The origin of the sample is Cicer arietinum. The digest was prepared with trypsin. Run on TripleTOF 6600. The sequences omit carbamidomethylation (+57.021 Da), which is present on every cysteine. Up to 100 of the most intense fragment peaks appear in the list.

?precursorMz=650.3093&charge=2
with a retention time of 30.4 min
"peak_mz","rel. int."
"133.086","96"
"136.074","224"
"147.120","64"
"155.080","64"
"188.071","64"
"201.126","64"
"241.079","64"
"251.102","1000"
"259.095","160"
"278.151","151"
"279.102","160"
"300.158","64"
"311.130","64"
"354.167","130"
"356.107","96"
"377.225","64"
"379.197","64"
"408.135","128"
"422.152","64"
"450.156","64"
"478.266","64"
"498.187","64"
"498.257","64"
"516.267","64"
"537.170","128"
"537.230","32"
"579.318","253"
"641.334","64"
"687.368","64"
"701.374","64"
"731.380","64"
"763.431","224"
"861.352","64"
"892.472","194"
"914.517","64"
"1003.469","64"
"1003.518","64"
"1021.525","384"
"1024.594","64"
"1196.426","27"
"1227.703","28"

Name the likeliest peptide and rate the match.
DYEELATTVMK (very high)

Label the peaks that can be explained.
278.151 = y2+, 377.225 = y3+, 478.266 = y4+, 579.318 = y5+, 763.431 = y7+, 892.472 = y8+, 1021.525 = y9+, 279.102 = b2+, 408.135 = b3+, 537.170 = b4+, 1003.518 = y9-H2O+, 251.102 = a2+, 422.152 = int YEE, 136.074 = imm. Y

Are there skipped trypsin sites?
None.